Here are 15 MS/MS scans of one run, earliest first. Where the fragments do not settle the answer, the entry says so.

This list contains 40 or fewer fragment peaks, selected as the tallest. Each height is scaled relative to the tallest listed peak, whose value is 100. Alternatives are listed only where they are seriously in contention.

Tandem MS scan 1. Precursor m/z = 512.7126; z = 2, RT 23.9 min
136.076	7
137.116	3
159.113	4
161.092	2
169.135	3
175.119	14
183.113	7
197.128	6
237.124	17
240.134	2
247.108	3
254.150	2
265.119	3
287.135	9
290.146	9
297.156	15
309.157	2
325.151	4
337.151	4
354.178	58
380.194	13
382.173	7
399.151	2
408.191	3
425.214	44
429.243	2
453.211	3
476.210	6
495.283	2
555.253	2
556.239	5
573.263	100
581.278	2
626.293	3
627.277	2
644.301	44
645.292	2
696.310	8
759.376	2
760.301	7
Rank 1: no confident match
Neutral mass: 1023.411 Da

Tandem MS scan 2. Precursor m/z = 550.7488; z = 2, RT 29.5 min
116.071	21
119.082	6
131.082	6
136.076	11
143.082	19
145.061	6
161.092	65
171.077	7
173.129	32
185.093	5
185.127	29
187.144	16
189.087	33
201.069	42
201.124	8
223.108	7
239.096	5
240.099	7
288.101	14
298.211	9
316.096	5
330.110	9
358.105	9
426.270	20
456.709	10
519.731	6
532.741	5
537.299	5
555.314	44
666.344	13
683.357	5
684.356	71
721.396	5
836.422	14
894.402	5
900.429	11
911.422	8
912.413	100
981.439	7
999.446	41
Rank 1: TSC[+125.0477]EEQIR[+10.0083] [90%]
Protein: Roquin-2 (RC3H2, Q9HBD1); Species: Homo sapiens; Neutral mass: 1099.483 Da
Ion assignments:
* 185.13 = y1+
* 298.21 = y2+
* 426.27 = y3+
* 555.31 = y4+
* 684.36 = y5+
* 912.41 = y6+
* 456.71 = y6++
* 999.45 = y7+
* 189.09 = b2+
* 537.30 = y4-H2O+
* 666.34 = y5-H2O+
* 894.40 = y6-H2O+
* 981.44 = y7-H2O+
* 171.08 = b2-H2O+
* 161.09 = a2+
* 288.10 = internal-SC[+125.0477]-CO
* 316.10 = internal-SC[+125.0477]
* 330.11 = internal-C[+125.0477]E-CO
* 358.11 = internal-C[+125.0477]E

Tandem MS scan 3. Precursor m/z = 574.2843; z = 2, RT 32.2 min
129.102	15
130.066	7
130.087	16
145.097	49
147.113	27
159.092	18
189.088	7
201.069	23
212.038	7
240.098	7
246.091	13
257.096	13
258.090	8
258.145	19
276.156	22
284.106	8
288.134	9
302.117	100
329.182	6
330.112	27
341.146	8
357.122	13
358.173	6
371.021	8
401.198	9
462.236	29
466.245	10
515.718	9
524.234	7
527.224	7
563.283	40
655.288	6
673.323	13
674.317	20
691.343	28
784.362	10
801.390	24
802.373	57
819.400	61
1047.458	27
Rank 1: SEPQYFSSAK[+4.0251] [40%]; NSNNALAWEK as its M+1 isotope [15%]
Neutral mass: 1146.554 Da
Ion assignments, taking the likeliest candidate:
* 466.25 = y8++
* 189.09 = a2+

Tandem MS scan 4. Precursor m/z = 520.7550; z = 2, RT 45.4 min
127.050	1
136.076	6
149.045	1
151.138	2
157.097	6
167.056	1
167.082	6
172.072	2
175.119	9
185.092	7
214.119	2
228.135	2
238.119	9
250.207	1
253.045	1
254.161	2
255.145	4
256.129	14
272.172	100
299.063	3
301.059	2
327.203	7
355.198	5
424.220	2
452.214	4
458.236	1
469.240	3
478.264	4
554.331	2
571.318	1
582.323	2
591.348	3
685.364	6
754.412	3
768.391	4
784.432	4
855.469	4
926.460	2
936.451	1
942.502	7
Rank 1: NGDYLC[+125.0477]VK[+4.0251] [90%]
Protein: Eukaryotic translation initiation factor 3 subunit B (EIF3B, P55884); Species: Homo sapiens; Neutral mass: 1039.495 Da
Ion assignments:
* 151.14 = y1+
* 250.21 = y2+
* 478.26 = y3+
* 591.35 = y4+
* 754.41 = y5+
* 926.46 = y7+
* 172.07 = b2+
* 136.08 = Imm-Y

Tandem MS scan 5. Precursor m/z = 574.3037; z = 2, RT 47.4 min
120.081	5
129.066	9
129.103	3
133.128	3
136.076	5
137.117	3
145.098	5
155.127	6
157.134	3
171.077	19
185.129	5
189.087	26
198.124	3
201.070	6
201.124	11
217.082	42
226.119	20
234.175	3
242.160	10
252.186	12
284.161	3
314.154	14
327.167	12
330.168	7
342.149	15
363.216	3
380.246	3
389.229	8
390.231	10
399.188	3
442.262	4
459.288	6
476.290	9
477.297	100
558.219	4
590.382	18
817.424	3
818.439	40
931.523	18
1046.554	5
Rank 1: TDIC[+125.0477]IPQTK[+4.0251] [90%]
Protein: Calmegin (CLGN, O14967); Species: Homo sapiens; Neutral mass: 1146.593 Da
Ion assignments:
* 252.19 = y2+
* 380.25 = y3+
* 477.30 = y4+
* 590.38 = y5+
* 818.44 = y6+
* 931.52 = y7+
* 1046.55 = y8+
* 217.08 = b2+
* 330.17 = b3+
* 558.22 = b4+
* 133.13 = y1-H2O+
* 234.18 = y2-H2O+
* 363.22 = y3-NH3+
* 459.29 = y4-H2O+
* 189.09 = a2+
* 198.12 = internal-PQ-CO
* 226.12 = internal-PQ
* 314.15 = internal-IC[+125.0477]-CO
* 327.17 = internal-PQT
* 342.15 = internal-IC[+125.0477]

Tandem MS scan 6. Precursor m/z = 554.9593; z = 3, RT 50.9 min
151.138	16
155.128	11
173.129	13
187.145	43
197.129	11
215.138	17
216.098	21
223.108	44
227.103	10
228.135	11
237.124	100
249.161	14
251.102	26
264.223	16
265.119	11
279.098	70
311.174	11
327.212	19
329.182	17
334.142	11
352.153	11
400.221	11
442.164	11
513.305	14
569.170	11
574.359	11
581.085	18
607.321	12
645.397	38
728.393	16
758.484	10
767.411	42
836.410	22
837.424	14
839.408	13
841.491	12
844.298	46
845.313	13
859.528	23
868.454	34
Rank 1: SQPEPSPVLSQLSQR[+10.0083] [65%]
Neutral mass: 1661.856 Da
Ion assignments:
* 400.22 = y3+
* 513.31 = y4+
* 728.39 = y6+
* 841.49 = y7+
* 216.10 = b2+

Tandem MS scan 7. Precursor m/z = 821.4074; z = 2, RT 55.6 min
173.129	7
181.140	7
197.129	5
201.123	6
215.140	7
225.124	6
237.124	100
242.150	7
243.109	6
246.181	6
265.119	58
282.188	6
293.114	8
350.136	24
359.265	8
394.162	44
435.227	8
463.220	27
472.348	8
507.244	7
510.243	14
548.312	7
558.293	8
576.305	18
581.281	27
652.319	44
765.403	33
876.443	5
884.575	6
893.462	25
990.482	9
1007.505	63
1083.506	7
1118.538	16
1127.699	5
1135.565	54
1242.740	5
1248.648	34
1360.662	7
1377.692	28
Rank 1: TYELQNQLAAC[+125.0477]TR[+6.0201] [90%]
Protein: Fibronectin type III and SPRY domain-containing protein 1 (FSD1, Q9BTV5); Species: Homo sapiens; Neutral mass: 1640.800 Da
Ion assignments:
* 181.14 = y1+
* 282.19 = y2+
* 510.24 = y3+
* 581.28 = y4+
* 652.32 = y5+
* 765.40 = y6+
* 893.46 = y7+
* 1007.51 = y8+
* 1135.57 = y9+
* 1248.65 = y10+
* 1377.69 = y11+
* 265.12 = b2+
* 394.16 = b3+
* 507.24 = b4+
* 990.48 = b8+
* 876.44 = y7-NH3+
* 1118.54 = y9-NH3+
* 1360.66 = y11-NH3+
* 237.12 = a2+
* 242.15 = internal-LQ
* 243.11 = internal-QN
* 293.11 = internal-YE

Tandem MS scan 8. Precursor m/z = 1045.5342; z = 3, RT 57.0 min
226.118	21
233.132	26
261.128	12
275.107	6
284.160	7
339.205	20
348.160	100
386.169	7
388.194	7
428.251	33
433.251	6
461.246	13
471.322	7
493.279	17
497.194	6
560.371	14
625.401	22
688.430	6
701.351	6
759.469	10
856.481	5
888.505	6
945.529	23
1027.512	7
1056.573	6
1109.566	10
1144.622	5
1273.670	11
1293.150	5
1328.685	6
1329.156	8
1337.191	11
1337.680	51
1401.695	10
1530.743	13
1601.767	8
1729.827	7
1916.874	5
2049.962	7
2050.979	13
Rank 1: TVM[+15.9949]IPGPQLK[+4.0251]PEEEYEEAQGEAQK[+4.0251]PQLA [90%]
Modifications: oxidation on M3, a SILAC label on K10 and a SILAC label on K24; Backbone bonds with an ion: 11 of 27; Protein: Large ribosomal subunit protein mL45 (MRPL45, Q9BRJ2); Species: Homo sapiens; Neutral mass: 3133.581 Da
Ion assignments:
* 428.25 = y4+
* 560.37 = y5+
* 688.43 = y6+
* 759.47 = y7+
* 888.51 = y8+
* 945.53 = y9+
* 1144.62 = y11+
* 1273.67 = y12+
* 2049.96 = y18+
* 1337.68 = y24++
* 348.16 = b3+
* 461.25 = b4+
* 1056.57 = y10-NH3+
* 1328.69 = y24-H2O++
* 1329.16 = y24-NH3++
* 284.16 = b3-CH4SO+
* 433.25 = a4+
* 226.12 = internal-PQ
* 233.13 = internal-M[+15.9949]I-CO
* 261.13 = internal-M[+15.9949]I
* 339.21 = internal-PQL
* 386.17 = internal-EAQG
* 471.32 = internal-PQLK[+4.0251]
* 493.28 = internal-PGPQL
* 625.40 = internal-PGPQLK[+4.0251]
* 2050.98 = y18+ isotope

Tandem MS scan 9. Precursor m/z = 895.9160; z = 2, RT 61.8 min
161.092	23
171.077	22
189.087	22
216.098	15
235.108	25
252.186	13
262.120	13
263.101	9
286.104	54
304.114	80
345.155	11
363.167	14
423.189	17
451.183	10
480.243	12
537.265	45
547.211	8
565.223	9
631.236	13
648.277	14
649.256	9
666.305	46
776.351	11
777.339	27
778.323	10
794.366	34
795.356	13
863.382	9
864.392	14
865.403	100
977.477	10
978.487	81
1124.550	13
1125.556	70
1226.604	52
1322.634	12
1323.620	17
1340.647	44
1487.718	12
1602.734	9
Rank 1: TSDFNTFLAQEGC[+125.0477]TK[+4.0251] [90%]
Protein: Cysteine and histidine-rich domain-containing protein 1 (CHORDC1, Q9UHD1); Species: Homo sapiens; Neutral mass: 1789.817 Da
Ion assignments:
* 252.19 = y2+
* 480.24 = y3+
* 537.27 = y4+
* 666.31 = y5+
* 794.37 = y6+
* 865.40 = y7+
* 978.49 = y8+
* 1125.56 = y9+
* 1226.60 = y10+
* 1340.65 = y11+
* 1487.72 = y12+
* 1602.73 = y13+
* 189.09 = b2+
* 304.11 = b3+
* 451.18 = b4+
* 565.22 = b5+
* 776.35 = y6-H2O+
* 777.34 = y6-NH3+
* 1322.63 = y11-H2O+
* 1323.62 = y11-NH3+
* 171.08 = b2-H2O+
* 286.10 = b3-H2O+
* 547.21 = b5-H2O+
* 161.09 = a2+
* 423.19 = a4+
* 216.10 = internal-NT
* 235.11 = internal-DF-CO
* 262.12 = internal-FN
* 263.10 = internal-DF
* 345.16 = internal-FNT-H2O
* 363.17 = internal-FNT

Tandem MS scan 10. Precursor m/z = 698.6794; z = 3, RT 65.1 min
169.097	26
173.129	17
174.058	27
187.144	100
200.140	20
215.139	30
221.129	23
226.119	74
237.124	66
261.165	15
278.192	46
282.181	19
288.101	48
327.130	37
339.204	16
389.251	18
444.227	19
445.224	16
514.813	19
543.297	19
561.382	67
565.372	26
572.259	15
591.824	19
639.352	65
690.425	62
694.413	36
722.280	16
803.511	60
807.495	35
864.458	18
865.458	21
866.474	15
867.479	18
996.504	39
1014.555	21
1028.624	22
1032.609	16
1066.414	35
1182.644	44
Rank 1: TFTM[+15.9949]EGGPGGDPQLEGLIPR[+6.0201] [90%]
Modifications: oxidation on M4 and a heavy SILAC label on R20; Backbone bonds with an ion: 5 of 19; Protein: Kinesin-like protein KIFC1 (KIFC1, Q9BW19); Species: Homo sapiens; Neutral mass: 2093.016 Da
Ion assignments:
* 278.19 = y2+
* 561.38 = y5+
* 690.43 = y6+
* 803.51 = y7+
* 1028.62 = y9+
* 514.81 = y9++
* 1066.41 = b11+
* 261.17 = y2-NH3+
* 722.28 = b7-H2O+
* 221.13 = a2+
* 327.13 = internal-PGGD
* 339.20 = internal-PQL

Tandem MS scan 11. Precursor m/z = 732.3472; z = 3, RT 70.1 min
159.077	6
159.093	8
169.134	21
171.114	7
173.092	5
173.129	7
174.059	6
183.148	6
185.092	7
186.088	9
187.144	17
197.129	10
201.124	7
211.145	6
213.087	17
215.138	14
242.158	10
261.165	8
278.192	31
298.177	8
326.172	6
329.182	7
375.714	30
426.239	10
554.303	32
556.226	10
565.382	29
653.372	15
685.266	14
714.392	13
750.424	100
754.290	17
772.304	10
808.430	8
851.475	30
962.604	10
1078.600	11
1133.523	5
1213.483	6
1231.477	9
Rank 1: TGQGC[+125.0477]EWTEGGITPVFEPR[+6.0201] [90%]
Protein: Sedoheptulokinase (SHPK, Q9UHJ6); Species: Homo sapiens; Neutral mass: 2194.020 Da
Ion assignments:
* 278.19 = y2+
* 554.30 = y4+
* 653.37 = y5+
* 750.42 = y6+
* 375.71 = y6++
* 851.48 = y7+
* 426.24 = y7++
* 1078.60 = y10+
* 159.08 = b2+
* 1231.48 = b11+
* 261.17 = y2-NH3+
* 169.13 = internal-PV-CO
* 171.11 = internal-GI
* 186.09 = internal-GQ
* 187.14 = internal-IT-CO
* 197.13 = internal-PV
* 215.14 = internal-IT
* 298.18 = internal-TPV
* 329.18 = internal-GGIT
* 159.09 = Imm-W

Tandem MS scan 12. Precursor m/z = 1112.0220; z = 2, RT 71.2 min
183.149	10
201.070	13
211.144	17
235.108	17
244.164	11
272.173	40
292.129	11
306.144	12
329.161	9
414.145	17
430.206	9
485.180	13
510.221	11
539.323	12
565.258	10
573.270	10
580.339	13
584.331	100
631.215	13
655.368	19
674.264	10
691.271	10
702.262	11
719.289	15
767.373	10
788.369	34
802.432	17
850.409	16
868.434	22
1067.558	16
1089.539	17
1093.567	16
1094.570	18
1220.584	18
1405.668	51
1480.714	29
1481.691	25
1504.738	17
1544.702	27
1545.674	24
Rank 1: YAAC[+125.0477]NAVGQMATDFAPGFQK[+8.0142] [90%]
Protein: Importin-5 (IPO5, O00410); Species: Homo sapiens; Neutral mass: 2222.029 Da
Ion assignments:
* 584.33 = y5+
* 655.37 = y6+
* 802.43 = y7+
* 1089.54 = y10+
* 1220.58 = y11+
* 1405.67 = y13+
* 1504.74 = y14+
* 235.11 = b2+
* 306.14 = b3+
* 719.29 = b6+
* 631.22 = b5-NH3+
* 702.26 = b6-NH3+
* 414.15 = internal-AC[+125.0477]N
* 430.21 = internal-PGFQ
* 485.18 = internal-AAC[+125.0477]N

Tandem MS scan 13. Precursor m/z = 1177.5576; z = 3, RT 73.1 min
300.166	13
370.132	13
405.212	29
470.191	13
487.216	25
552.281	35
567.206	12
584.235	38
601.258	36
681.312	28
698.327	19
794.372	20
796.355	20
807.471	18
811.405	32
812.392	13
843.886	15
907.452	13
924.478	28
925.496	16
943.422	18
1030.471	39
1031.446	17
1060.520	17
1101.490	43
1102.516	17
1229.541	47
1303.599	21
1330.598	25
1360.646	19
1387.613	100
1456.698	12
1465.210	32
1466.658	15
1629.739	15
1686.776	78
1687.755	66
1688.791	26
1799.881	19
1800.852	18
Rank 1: VGDSQNPLLSDGDLSTMIGK[+114.0429]GTGAASFDEFGNSK as its M+1 isotope [90%]
Modifications: a diglycine remnant of ubiquitin on K20; Backbone bonds with an ion: 18 of 33; Protein: Transcription initiation factor IIB (GTF2B, Q00403); Species: Homo sapiens; Neutral mass: 3529.651 Da (M+1 peak)
Ion assignments:
* 405.21 = y4+
* 552.28 = y5+
* 681.31 = y6+
* 796.36 = y7+
* 943.42 = y8+
* 1030.47 = y9+
* 1101.49 = y10+
* 1229.54 = y12+
* 1330.60 = y13+
* 1387.61 = y14+
* 1629.74 = y15+
* 1686.78 = y16+
* 843.89 = y16++
* 1799.88 = y17+
* 1303.60 = y25++
* 1465.21 = y28++
* 487.22 = b5+
* 601.26 = b6+
* 698.33 = b7+
* 811.41 = b8+
* 924.48 = b9+
* 1456.70 = y28-NH3++
* 470.19 = b5-NH3+
* 584.24 = b6-NH3+
* 794.37 = b8-NH3+
* 907.45 = b9-NH3+
* 300.17 = internal-GK[+114.0429]

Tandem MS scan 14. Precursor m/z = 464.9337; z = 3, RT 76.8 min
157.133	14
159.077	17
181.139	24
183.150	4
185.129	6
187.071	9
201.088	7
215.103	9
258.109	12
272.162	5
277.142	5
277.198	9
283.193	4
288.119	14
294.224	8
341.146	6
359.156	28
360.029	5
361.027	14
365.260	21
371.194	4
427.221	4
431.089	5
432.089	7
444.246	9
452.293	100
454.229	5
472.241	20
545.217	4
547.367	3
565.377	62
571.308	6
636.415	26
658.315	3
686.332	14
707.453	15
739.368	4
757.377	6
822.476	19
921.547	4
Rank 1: TGEAIVDAALSALR[+6.0201] [99%]
Modifications: a heavy SILAC label on R14; Backbone bonds with an ion: 12 of 13; Protein: Protein disulfide-isomerase A6 (PDIA6, Q15084); Species: Homo sapiens; Neutral mass: 1391.779 Da
Ion assignments:
* 181.14 = y1+
* 294.22 = y2+
* 365.26 = y3+
* 452.29 = y4+
* 565.38 = y5+
* 283.19 = y5++
* 636.42 = y6+
* 707.45 = y7+
* 822.48 = y8+
* 921.55 = y9+
* 159.08 = b2+
* 288.12 = b3+
* 359.16 = b4+
* 472.24 = b5+
* 571.31 = b6+
* 686.33 = b7+
* 757.38 = b8+
* 277.20 = y2-NH3+
* 547.37 = y5-H2O+
* 341.15 = b4-H2O+
* 454.23 = b5-H2O+
* 739.37 = b8-H2O+
* 444.25 = a5+
* 157.13 = internal-AI-CO
* 185.13 = internal-AI
* 187.07 = internal-GE
* 201.09 = internal-EA
* 215.10 = internal-VD
* 258.11 = internal-GEA
* 272.16 = internal-ALS
* 371.19 = internal-GEAI

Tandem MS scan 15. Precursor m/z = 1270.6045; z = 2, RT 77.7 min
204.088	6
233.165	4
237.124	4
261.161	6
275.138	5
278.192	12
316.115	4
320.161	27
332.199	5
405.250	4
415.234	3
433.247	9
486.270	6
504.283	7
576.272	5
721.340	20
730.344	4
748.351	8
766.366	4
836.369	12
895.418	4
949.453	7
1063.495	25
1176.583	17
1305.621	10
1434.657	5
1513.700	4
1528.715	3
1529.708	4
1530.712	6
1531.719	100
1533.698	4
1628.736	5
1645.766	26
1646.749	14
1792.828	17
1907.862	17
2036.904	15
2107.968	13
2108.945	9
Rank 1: TAFLAEDFNPEEINLDC[+125.0477]TNPR[+6.0201] [90%]
Protein: Rab-like protein 3 (RABL3, Q5HYI8); Species: Homo sapiens; Neutral mass: 2539.194 Da
Ion assignments:
* 278.19 = y2+
* 721.34 = y5+
* 836.37 = y6+
* 949.45 = y7+
* 1063.50 = y8+
* 1176.58 = y9+
* 1305.62 = y10+
* 1434.66 = y11+
* 1531.72 = y12+
* 766.37 = y12++
* 1645.77 = y13+
* 1792.83 = y14+
* 1907.86 = y15+
* 2036.90 = y16+
* 320.16 = b3+
* 433.25 = b4+
* 504.28 = b5+
* 748.35 = b7+
* 895.42 = b8+
* 1513.70 = y12-H2O+
* 1628.74 = y13-NH3+
* 415.23 = b4-H2O+
* 486.27 = b5-H2O+
* 730.34 = b7-H2O+
* 405.25 = a4+
* 233.17 = internal-FL-CO
* 261.16 = internal-FL
* 316.12 = internal-AED
* 332.20 = internal-AFL

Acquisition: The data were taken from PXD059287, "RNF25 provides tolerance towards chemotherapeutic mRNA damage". organism=Homo sapiens. The study asks how cells tolerate RNA damage caused by the chemotherapeutic nucleoside analogue azacytidine, and identifies RNF25 as a resistance factor and GCN1/GCN2 as mediators of the integrated stress response. Triple-SILAC-labelled HAP1 cells of different genotypes (control AAVS, RNF25, GCN1 or GCN2 knockout) were treated with cytidine or azacytidine for 4 hours. Labels were pooled, and ubiquitylome (diGly) and phosphoproteome enrichments were analysed. Experimental condition: strain: HAP1; material: cells; dose: 5 µM; time: 4 hours; extract: diGly (ubiquitin remnant) peptide enrichment. Proteins were subjected to digestion with trypsin. The mass spectrometer used was Q Exactive Plus, with HCD as the fragmentation method.